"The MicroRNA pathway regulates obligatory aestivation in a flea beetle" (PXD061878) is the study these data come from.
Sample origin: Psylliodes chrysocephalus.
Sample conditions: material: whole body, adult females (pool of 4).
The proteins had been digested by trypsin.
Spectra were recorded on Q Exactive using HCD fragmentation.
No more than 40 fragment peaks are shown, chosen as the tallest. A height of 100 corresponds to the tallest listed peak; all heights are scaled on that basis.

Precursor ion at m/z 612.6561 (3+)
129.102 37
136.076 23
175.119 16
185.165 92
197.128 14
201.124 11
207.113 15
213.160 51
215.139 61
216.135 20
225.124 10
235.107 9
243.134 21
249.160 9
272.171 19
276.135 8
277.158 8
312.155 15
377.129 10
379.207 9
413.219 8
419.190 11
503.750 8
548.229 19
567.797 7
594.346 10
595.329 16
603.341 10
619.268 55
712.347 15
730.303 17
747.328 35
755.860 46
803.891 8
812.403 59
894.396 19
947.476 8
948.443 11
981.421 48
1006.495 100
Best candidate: VIISSDSKPTENYLNR
ID confidence: 90%
PTMs: none | Monoisotopic mass: 1834.9425 Da | Precursor error: +2.2 ppm | Matched intensity: 48% | Backbone bonds with an ion: 6 of 15 | Source protein: Uncharacterized protein (PSYICH_LOCUS14928, A0A9P0GMS7) | Residues: 1694-1709 | Organism: Psylliodes chrysocephalus | Observed mass: 1834.946 Da
Annotation: 136.076 = immonium Y, 175.119 = y1, 185.165 = a2, 201.124 = int IS, 213.160 = b2, 216.135 = int SK, 377.129 = int SSDS, 503.750 = y8(2+), 567.797 = y9(2+), 712.347 = y12(2+), 755.860 = y13(2+), 803.891 = y14-NH3(2+), 812.403 = y14(2+), 1006.495 = y8
Likely interfering peptide: ELSFQAEEDR (2+), giving 243.134 = b2, 419.190 = y3, 548.229 = y4, 619.268 = y5, 747.328 = y6, 894.396 = y7, 981.421 = y8